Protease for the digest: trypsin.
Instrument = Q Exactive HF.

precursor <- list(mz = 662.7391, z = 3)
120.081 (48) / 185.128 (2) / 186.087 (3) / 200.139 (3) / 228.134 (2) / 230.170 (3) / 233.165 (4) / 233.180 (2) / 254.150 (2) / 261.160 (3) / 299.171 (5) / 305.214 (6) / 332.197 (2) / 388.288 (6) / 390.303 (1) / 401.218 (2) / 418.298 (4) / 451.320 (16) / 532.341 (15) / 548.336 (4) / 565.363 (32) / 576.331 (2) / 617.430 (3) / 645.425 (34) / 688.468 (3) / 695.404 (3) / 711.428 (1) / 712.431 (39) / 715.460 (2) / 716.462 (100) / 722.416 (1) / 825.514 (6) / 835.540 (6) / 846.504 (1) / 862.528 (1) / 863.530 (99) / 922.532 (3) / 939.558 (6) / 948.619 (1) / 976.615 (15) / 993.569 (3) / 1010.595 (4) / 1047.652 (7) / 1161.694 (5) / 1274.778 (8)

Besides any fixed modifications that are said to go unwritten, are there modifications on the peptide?
Yes. The peptide carries the following: a TMTpro tag on the N-terminus and a TMTpro tag on K12.

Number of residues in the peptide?
Length: 12 residues.

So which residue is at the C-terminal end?
It is lysine (K).

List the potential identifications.
  [TMTpro]-LNLAFIANLFNK[TMTpro] (very strong, 99%)

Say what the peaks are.
120.081 immonium F
185.128 int LA
186.087 int AN
200.139 int NL-CO
228.134 int NL
233.165 int FI-CO
261.160 int FI
299.171 int NLA
305.214 intact tag
332.197 int LAF
390.303 a1
418.298 b1
451.320 y1
532.341 b2
548.336 y2-NH3
565.363 y2
617.430 a3
645.425 b3
688.468 a4
695.404 y3-NH3
712.431 y3
716.462 b4
825.514 y4
835.540 a5
846.504 b5-NH3
863.530 b5
922.532 y5-NH3
939.558 y5
948.619 a6
976.615 b6
993.569 y6-NH3
1010.595 y6
1047.652 b7
1161.694 b8
1274.778 b9

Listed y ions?
y1, y2, y3, y4, y5 and y6.

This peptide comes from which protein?
Lymphocyte cytosolic protein 1 (Lcp1, A0A8I6G984), residues 454 to 465 (shared; other genes: 1).

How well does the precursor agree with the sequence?
The error is -0.2 ppm relative to the theoretical m/z of 662.7392.

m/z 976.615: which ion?
m/z 976.615, ion b6, the first 6 residues (LNLAFI), charge 1+.